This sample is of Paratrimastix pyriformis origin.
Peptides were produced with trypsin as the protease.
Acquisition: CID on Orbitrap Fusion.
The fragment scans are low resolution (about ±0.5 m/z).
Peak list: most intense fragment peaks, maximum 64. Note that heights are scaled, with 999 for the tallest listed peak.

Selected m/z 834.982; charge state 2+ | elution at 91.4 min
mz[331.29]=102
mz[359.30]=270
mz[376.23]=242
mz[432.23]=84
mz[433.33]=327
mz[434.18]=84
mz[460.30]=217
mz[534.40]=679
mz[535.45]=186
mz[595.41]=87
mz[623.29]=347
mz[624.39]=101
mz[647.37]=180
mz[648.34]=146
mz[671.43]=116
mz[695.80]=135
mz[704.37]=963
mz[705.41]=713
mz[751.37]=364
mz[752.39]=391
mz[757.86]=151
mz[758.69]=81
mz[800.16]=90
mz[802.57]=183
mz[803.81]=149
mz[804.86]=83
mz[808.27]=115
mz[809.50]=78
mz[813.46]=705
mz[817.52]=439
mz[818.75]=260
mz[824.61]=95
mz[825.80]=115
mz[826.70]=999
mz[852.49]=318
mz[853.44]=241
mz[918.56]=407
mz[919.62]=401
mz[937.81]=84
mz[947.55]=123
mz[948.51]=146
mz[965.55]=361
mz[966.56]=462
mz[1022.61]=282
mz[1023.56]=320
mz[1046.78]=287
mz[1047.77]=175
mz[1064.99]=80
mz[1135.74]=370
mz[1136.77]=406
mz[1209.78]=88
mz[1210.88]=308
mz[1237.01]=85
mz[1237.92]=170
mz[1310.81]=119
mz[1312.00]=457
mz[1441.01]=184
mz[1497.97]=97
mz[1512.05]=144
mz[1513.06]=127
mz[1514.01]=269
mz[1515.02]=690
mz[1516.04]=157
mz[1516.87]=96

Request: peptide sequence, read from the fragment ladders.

The precursor at m/z 834.982, charge 2+, has a neutral mass of 1667.949 Da.

For the y series, read from the C-terminus and start from water plus a proton (19.018):
y1 376.23: +357.21 = K(+229.16)
y2 433.33: +57.10 = G
y3 534.40: +101.07 = T
y4 647.37: +112.97 = L/I
y5 704.37: +57.00 = G
y6 817.52: +113.15 = L/I
y7 918.56: +101.04 = T
y8 1046.78: +128.22 = Q
y9 1209.78: +163.00 = Y
y10 1310.81: +101.03 = T
Interval from the last y ion to the full peptide (MH+): 358.15 = E with the terminal +229.16

The b ladder begins at 1.007 (a proton) and is read from the N-terminus:
b2 460.30: +459.29 = maybe D + D, or E + T, or M + V, after taking off the terminal +229.16; order not shown
b3 623.29: +162.99 = Y
b4 751.37: +128.08 = Q
b5 852.49: +101.12 = T
b6 965.55: +113.06 = L/I
b7 1022.61: +57.06 = G
b8 1135.74: +113.13 = L/I
Whole peptide (MH+, less water) minus the last b ion: 515.21 = a gap, not read here

(+229.16)-ETYQTLGITGK(+229.16) matches; calculated mass 1667.950 Da. These steps cannot tell L from I.

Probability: 99%
Peak assignments: 376.23 -> y1+ | 433.33 -> y2+ | 534.40 -> y3+ | 647.37 -> y4+ | 704.37 -> y5+ | 817.52 -> y6+ | 918.56 -> y7+ | 1046.78 -> y8+ | 1209.78 -> y9+ | 1310.81 -> y10+ | 460.30 -> b2+ | 623.29 -> b3+ | 751.37 -> b4+ | 852.49 -> b5+ | 965.55 -> b6+ | 1022.61 -> b7+ | 1135.74 -> b8+ | 947.55 -> b6-H2O+ | 948.51 -> b6-NH3+ | 331.29 -> a1+ | 432.23 -> a2+ | 595.41 -> a3+ | 359.30 -> b1+ or y1-NH3+ | 434.18 -> y2+ isotope | 535.45 -> y3+ isotope | 624.39 -> b3+ isotope | 1047.77 -> y8+ isotope